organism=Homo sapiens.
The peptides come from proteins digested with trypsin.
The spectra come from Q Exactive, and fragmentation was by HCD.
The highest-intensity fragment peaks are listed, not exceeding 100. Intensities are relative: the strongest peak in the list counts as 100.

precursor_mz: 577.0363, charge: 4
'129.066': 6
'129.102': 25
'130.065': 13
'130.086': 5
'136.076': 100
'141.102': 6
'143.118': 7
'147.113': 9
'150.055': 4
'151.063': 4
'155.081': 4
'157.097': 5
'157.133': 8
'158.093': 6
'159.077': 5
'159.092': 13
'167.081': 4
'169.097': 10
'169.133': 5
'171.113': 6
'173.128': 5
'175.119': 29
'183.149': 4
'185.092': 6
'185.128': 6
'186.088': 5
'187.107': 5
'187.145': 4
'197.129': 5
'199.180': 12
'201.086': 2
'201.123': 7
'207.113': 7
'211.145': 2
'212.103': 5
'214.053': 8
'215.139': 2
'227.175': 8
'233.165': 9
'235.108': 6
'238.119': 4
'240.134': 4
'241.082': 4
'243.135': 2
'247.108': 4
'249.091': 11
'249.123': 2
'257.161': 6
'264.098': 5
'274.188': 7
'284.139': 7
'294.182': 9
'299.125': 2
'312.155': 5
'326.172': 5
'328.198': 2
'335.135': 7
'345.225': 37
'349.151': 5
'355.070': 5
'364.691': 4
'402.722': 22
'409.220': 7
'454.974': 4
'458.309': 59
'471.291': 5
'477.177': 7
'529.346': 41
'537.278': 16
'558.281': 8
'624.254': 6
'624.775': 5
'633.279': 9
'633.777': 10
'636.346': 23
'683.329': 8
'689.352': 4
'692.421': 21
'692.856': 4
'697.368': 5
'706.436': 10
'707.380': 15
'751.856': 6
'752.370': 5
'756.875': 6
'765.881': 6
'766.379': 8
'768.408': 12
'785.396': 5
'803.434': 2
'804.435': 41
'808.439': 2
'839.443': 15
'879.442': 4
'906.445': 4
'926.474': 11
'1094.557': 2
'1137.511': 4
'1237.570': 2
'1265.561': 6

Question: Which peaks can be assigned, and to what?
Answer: 136.076 is Imm-Y | 458.309 is y4 | 529.346 is y5 | 345.225 is y3 | 175.119 is y1 | 249.091 is b2 | 633.777 is b10++ M+1 | 633.279 is b10++ | 274.188 is y2 | 335.135 is a3 | 477.177 is b4 | 185.092 is b2-CH4SO | 158.093 is y1-NH3 | 1265.561 is b10 | 257.161 is y2-NH3 | 624.775 is b10-NH3++ | 349.151 is int QYG | 1137.511 is b9 | 328.198 is y3-NH3 | 803.434 is y7-NH3 | 1237.570 is a10

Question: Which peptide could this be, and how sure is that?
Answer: TM(+15.99)NNFLDREQYGQYALAVR
Confidence in the match: confident
Apparently also in the isolation window: KPIDWGAASPAVQSFR [z=3] - 409.220 is y3 | 537.278 is y4 | 636.346 is y5 | 697.368 is b6 | 707.380 is y6 | 768.408 is b7 | 804.435 is y7 | 839.443 is b8 | 926.474 is b9